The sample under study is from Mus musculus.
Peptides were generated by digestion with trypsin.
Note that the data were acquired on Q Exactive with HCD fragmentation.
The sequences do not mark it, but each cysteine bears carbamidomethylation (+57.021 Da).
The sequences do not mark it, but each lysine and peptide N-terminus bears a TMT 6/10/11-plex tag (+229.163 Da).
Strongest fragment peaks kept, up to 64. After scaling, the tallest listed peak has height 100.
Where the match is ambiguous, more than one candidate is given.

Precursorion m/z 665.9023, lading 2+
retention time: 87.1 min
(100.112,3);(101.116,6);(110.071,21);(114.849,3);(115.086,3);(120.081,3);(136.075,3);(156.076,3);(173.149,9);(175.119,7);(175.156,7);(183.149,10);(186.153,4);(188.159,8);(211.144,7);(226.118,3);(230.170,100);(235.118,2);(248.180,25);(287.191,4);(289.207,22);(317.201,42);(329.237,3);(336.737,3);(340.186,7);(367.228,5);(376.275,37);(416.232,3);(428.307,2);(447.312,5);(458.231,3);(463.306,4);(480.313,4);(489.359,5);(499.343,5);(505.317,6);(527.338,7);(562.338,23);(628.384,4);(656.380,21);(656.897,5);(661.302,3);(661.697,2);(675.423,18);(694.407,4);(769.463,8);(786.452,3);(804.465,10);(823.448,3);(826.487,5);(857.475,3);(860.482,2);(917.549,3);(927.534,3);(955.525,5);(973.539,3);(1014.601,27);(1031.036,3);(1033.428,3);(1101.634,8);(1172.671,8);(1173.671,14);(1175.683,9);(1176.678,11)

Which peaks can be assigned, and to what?
int. PL-CO = 183.149; int. PL = 211.144; cleaved tag = 230.170; a1+ = 289.207; b1+ = 317.201; int. PLE = 340.186; y1+ = 376.275; a3+ = 499.343; y2+ = 505.317; b3+ = 527.338; y3+ = 562.338; a4+ = 628.384; b4+ = 656.380; parent-H2O++ = 656.897; y4+ = 675.423; b5+ = 769.463; y5-H2O+ = 786.452; y5+ = 804.465; b6+ = 826.487; y6+ = 917.549; a7+ = 927.534; b7+ = 955.525; y7+ = 1014.601

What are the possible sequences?
#1 SPLELGEK 99%

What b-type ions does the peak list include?
b1, b3, b4, b5, b6 and b7.

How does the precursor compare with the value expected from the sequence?
The calculated m/z comes out at 665.9028, for an error of -0.7 ppm.

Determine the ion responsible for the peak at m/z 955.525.
m/z 955.525, ion b7+, the first 7 residues (SPLELGE), charge 1+.